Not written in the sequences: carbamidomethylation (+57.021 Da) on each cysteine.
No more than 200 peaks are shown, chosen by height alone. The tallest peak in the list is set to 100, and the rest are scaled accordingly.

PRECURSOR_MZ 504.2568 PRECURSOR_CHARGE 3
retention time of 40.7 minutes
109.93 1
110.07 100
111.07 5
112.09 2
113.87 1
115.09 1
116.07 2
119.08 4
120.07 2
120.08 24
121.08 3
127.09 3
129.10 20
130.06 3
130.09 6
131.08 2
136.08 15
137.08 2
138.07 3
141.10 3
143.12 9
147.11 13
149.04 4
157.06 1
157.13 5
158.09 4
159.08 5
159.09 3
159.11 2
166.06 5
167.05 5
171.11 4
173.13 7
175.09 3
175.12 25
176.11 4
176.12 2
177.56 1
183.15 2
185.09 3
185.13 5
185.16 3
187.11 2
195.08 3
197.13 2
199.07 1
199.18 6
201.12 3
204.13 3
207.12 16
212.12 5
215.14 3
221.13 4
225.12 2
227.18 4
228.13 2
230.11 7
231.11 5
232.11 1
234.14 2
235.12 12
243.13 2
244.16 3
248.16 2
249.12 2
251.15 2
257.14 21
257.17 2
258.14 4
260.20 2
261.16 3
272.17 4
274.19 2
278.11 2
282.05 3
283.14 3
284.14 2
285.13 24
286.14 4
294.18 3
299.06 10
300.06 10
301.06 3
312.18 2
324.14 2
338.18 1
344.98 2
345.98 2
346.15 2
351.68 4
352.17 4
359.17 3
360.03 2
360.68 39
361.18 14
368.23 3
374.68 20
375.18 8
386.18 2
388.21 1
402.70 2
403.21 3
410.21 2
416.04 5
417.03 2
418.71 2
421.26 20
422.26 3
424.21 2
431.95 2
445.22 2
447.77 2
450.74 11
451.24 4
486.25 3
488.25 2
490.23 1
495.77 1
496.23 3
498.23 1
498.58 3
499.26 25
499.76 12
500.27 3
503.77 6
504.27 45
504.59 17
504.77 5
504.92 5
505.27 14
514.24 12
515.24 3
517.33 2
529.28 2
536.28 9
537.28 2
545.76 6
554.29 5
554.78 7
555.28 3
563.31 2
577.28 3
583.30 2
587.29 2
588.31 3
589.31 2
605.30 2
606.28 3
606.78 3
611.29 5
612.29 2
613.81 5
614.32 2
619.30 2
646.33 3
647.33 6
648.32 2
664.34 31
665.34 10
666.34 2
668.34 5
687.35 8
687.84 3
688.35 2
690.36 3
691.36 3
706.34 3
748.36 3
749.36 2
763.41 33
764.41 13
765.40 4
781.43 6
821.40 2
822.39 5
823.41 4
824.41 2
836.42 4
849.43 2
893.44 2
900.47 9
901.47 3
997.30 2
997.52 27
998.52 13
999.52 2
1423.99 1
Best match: HFTQPHVQDFVR (99%)
Chemical formula: C69H99N21O18
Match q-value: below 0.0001
Protein match: Malonate--CoA ligase ACSF3, mitochondrial (Acsf3, Q3URE1)
Precursor neutral mass: 1509.749 Da
Residues whose order the peaks leave open: none
Matched peaks: immonium H at 110.07, immonium H isotope at 111.07, immonium R-NH3 at 112.09, immonium F at 120.08, immonium F isotope at 121.08, y(1)-NH3 at 158.09, y(1) at 175.12, y(1) isotope at 176.12, int. PH-CO at 207.12, int. FT-CO at 221.13, int. VQ at 228.13, int. TQ at 230.11, int. FT-H2O at 231.11, int. FT-H2O isotope at 232.11, int. PH at 235.12, int. FT at 249.12, a(2) at 257.14, a(2) isotope at 258.14, y(2) at 274.19, b(2) at 285.13, b(2) isotope at 286.14, b(6) 2+ at 374.68, b(6) 2+ isotope at 375.18, b(3) at 386.18, y(3) at 421.26, y(3) isotope at 422.26, b(7) 2+ at 424.21, y(7) 2+ at 450.74, y(7) 2+ isotope at 451.24, b(8) 2+ at 488.25, b(4)-H2O at 496.23, precursor-NH3 3+ at 498.58, y(8) 2+ at 499.26, y(8) 2+ isotope at 499.76, y(8) 2+ 2nd isotope at 500.27, b(4) at 514.24, b(4) isotope at 515.24, y(4) at 536.28, b(9) 2+ at 545.76, y(9)-H2O 2+ at 554.29, y(9)-NH3 2+ at 554.78, y(9)-NH3 2+ isotope at 555.28, a(5) at 583.30, y(10)-NH3 2+ at 605.30, b(5) at 611.29, b(5) isotope at 612.29, y(10) 2+ at 613.81, y(10) 2+ isotope at 614.32, y(5)-H2O at 646.33, y(5) at 664.34, y(5) isotope at 665.34, y(5) 2nd isotope at 666.34, y(11) 2+ at 687.35, y(11) 2+ isotope at 687.84, y(11) 2+ 2nd isotope at 688.35, b(6) at 748.36, b(6) isotope at 749.36, y(6) at 763.41, y(6) isotope at 764.41, y(7) at 900.47, y(7) isotope at 901.47, y(8) at 997.52, y(8) isotope at 998.52, y(8) 2nd isotope at 999.52

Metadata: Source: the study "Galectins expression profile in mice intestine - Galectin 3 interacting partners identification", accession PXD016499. The biological material was derived from Mus musculus. Sample details: strain: C57BL/6; material: jejunum enterocytes. The digestion used trypsin. The data were collected using HCD fragmentation.